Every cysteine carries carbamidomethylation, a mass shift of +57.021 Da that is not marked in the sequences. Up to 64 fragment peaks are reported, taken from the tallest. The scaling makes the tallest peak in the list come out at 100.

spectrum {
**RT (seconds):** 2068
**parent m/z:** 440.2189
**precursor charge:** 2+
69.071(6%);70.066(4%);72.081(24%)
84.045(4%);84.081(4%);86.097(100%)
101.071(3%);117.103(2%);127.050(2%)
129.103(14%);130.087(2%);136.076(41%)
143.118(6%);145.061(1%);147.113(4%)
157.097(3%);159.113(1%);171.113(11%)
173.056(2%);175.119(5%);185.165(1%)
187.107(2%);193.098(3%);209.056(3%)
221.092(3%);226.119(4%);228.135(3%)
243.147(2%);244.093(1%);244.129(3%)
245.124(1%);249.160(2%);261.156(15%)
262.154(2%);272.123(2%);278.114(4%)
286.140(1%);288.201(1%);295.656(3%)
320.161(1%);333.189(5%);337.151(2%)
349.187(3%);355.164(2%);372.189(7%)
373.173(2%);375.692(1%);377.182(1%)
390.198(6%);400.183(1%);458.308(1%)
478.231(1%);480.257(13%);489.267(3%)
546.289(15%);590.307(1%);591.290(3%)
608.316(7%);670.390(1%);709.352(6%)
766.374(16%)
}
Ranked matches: {"GDVQFASR": "high"}
Chemical formula: C37H58N12O13
Calculated mass: 878.4246 Da
Cleavages seen: 6 of 7
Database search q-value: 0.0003
Protein match: Tetratricopeptide repeat domain protein (PBR_1066, D8DUP6)
Order taken from the database: G1-D2
Annotated peaks: 72.081 immonium V, 84.045 immonium Q-NH3, 101.071 immonium Q, 145.061 a(2)+, 173.056 b(2)+, 175.119 y(1)+, 244.129 a(3)+, 245.124 y(2)-NH3+, 262.154 y(2)+, 272.123 b(3)+, 295.656 y(5)-H2O++, 333.189 y(3)+, 372.189 a(4)+, 400.183 b(4)+, 480.257 y(4)+, 590.307 y(5)-H2O+, 591.290 y(5)-NH3+, 608.316 y(5)+
Likely interfering peptide: IGYGVENK, 2+, precursor 440.23. Ions: 147.113 y(1)+, 171.113 b(2)+, 261.156 y(2)+, 390.198 y(3)+, 489.267 y(4)+, 546.289 y(5)+, 709.352 y(6)+, 766.374 y(7)+

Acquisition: The sample was obtained from Segatella baroniae B14. Conditions of this sample: strain: B14; material: cells; medium: M2-B. Digestion: trypsin. Recorded with HCD fragmentation (instrument: Q Exactive HF).